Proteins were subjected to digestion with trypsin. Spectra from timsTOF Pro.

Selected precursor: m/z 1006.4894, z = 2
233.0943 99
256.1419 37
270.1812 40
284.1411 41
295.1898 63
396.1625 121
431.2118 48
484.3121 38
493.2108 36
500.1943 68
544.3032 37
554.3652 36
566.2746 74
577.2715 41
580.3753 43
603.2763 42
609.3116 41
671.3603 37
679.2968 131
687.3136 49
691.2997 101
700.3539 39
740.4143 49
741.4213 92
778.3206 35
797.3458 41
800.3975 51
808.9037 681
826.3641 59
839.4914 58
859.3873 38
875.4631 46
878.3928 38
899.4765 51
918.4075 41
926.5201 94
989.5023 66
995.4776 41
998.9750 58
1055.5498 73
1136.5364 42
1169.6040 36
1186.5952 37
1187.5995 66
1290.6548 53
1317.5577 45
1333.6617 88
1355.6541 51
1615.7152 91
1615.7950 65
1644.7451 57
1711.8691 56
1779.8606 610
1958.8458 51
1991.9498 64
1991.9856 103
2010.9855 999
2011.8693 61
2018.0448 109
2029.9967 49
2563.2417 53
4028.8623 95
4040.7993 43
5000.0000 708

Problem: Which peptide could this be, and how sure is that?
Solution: TMYPWFMESVWFIFK (confidence 90%)

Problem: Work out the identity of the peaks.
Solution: 233.0943 b2 | 396.1625 b3 | 431.2118 int PWF | 493.2108 b4 | 679.2968 b5 | 740.4143 y5 | 778.3206 int PWFMES | 800.3975 y12-NH3^2 | 808.9037 y12^2 | 826.3641 b6 | 839.4914 y6 | 926.5201 y7 | 1055.5498 y8 | 1186.5952 y9 | 1333.6617 y10 | 1779.8606 y13